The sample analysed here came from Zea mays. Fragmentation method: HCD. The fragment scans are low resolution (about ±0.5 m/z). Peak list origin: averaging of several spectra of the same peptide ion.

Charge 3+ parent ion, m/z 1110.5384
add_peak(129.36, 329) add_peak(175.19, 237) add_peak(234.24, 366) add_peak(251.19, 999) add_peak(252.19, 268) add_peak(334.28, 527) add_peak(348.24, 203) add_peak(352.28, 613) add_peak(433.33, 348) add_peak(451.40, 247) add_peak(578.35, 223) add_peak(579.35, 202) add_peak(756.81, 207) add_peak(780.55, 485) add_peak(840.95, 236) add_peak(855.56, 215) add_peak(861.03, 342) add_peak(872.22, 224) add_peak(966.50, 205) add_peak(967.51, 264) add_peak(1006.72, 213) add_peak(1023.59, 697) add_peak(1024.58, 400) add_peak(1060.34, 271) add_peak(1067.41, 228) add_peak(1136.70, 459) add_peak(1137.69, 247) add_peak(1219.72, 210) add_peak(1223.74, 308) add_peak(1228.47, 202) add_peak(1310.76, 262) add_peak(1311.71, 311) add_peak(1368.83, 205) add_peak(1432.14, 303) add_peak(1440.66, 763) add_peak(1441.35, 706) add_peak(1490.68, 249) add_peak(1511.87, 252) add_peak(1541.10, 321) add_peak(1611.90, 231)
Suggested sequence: LHTVPLVDHPFYGQDVNSSSLGWAMSAASSR
Assignment confidence: high, 90%
Order taken from the database: L1-H2, P5-D8, H9-V16, N17-S18, A24-M25, S26-S30
Annotated peaks:
add_peak(129.36, 329) [unknown] add_peak(175.19, 237) [y1] add_peak(234.24, 366) [unknown] add_peak(251.19, 999) [b2] add_peak(252.19, 268) [unknown] add_peak(334.28, 527) [b3-18] add_peak(348.24, 203) [unknown] add_peak(352.28, 613) [b3] add_peak(433.33, 348) [b4-18] add_peak(451.40, 247) [b4] add_peak(578.35, 223) [y6] add_peak(579.35, 202) [unknown] add_peak(756.81, 207) [y15^2] add_peak(780.55, 485) [y8] add_peak(840.95, 236) [unknown] add_peak(855.56, 215) [unknown] add_peak(861.03, 342) [unknown] add_peak(872.22, 224) [unknown] add_peak(966.50, 205) [y9] add_peak(967.51, 264) [unknown] add_peak(1006.72, 213) [unknown] add_peak(1023.59, 697) [y10] add_peak(1024.58, 400) [y10 M+1] add_peak(1060.34, 271) [unknown] add_peak(1067.41, 228) [unknown] add_peak(1136.70, 459) [y11] add_peak(1137.69, 247) [y11 M+1] add_peak(1219.72, 210) [unknown] add_peak(1223.74, 308) [y12] add_peak(1228.47, 202) [y23^2] add_peak(1310.76, 262) [y13] add_peak(1311.71, 311) [unknown] add_peak(1368.83, 205) [unknown] add_peak(1432.14, 303) [unknown] add_peak(1440.66, 763) [y27^2] add_peak(1441.35, 706) [unknown] add_peak(1490.68, 249) [unknown] add_peak(1511.87, 252) [y15] add_peak(1541.10, 321) [unknown] add_peak(1611.90, 231) [unknown]